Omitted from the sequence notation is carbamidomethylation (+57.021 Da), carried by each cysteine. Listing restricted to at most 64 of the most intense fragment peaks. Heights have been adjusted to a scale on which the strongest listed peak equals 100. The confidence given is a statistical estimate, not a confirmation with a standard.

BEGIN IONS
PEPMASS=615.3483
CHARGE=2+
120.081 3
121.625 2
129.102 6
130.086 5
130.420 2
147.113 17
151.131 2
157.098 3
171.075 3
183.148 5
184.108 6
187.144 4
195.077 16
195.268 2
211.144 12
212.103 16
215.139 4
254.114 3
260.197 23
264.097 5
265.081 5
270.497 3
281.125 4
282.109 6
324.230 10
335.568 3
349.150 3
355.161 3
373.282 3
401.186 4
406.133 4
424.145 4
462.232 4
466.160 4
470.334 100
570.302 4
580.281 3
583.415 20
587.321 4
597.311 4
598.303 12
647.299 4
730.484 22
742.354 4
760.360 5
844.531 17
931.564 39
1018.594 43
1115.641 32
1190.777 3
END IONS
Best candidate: NPSSNFLPIIK, firm, 99%
Mods: none; Elemental formula: C57H92N14O16; Bond coverage: 10 of 10; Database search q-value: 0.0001; Measured neutral mass: 1228.682 Da; Stretches of unproven order: none
Annotated peaks: imm. F (120.081) | y(1)-H2O+ (129.102) | y(1)-NH3+ (130.086) | y(1)+ (147.113) | LP-CO internal (183.148) | a(2)+ (184.108) | b(2)-NH3+ (195.077) | LP internal (211.144) | b(2)+ (212.103) | y(2)+ (260.197) | b(3)-H2O+ (281.125) | b(3)-NH3+ (282.109) | LPI internal (324.230) | SNF internal (349.150) | y(3)+ (373.282) | SNFL internal (462.232) | y(4)+ (470.334) | y(5)+ (583.415) | y(6)+ (730.484) | b(7)-H2O+ (742.354) | b(7)+ (760.360) | y(7)+ (844.531) | y(8)+ (931.564) | y(9)+ (1018.594) | y(10)+ (1115.641)

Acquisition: The study's record names Spodoptera frugiperda and Trichoplusia ni. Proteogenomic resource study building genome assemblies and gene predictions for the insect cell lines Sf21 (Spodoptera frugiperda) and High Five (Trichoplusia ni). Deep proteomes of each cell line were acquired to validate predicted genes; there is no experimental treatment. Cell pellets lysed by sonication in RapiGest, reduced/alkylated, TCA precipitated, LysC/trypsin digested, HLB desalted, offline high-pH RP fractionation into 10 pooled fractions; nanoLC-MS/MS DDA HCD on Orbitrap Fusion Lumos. Experimental condition: strain: High Five; material: cells; extract: tryptic peptides, high pH reversed-phase prefractionated; method: MaxQuant Andromeda peak list, HCD FTMS. Enzyme used for proteolysis: trypsin. These are deconvoluted peaks, so an ion of higher charge, the precursor included, can appear at its 1+ m/z.